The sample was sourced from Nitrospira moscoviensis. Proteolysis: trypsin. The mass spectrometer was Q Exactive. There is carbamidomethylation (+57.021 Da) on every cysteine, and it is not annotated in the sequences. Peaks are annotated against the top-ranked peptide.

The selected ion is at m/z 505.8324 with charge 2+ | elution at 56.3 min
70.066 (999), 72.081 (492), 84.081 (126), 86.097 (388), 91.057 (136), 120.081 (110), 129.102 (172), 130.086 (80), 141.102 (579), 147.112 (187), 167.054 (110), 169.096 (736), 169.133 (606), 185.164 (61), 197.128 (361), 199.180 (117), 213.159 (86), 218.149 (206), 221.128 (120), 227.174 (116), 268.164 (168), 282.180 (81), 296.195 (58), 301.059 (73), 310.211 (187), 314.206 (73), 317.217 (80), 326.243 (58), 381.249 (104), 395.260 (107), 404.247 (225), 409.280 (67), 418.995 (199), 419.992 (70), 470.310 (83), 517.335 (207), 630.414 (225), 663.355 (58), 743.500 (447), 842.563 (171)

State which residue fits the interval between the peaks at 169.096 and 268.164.
A difference of 99.068 is observed; it matches valine (V), residue mass 99.068.

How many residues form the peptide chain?
Number of residues: 10.

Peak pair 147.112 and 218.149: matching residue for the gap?
Spacing 71.037 -> alanine (A), residue mass 71.037.

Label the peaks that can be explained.
147.112 y1 +K, 218.149 y2 +A, 317.217 y3 +V, 404.247 y4 +S, 517.335 y5 +L, 630.414 y6 +L, 743.500 y7 +L, 842.563 y8 +V, 470.310 y9++ +P, 169.096 b2 +AP, 268.164 b3 +V, 381.249 b4 +L, 129.102 y1-H2O, 130.086 y1-NH3, 141.102 a2, 169.133 internal PV-CO, 185.164 internal VL-CO, 197.128 internal PV, 199.180 internal LL-CO, 213.159 internal VL, 227.174 internal LL, 296.195 internal LLS-H2O, 310.211 internal PVL, 314.206 internal LLS, 326.243 internal VLL, 70.066 Imm-P, 72.081 Imm-V, 84.081 Imm-K-NH3, 86.097 Imm-L/I

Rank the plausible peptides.
- APVLLLSVAK (prob. 0.99)

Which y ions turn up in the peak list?
y1, y2, y3, y4, y5, y6, y7, y8 and y9.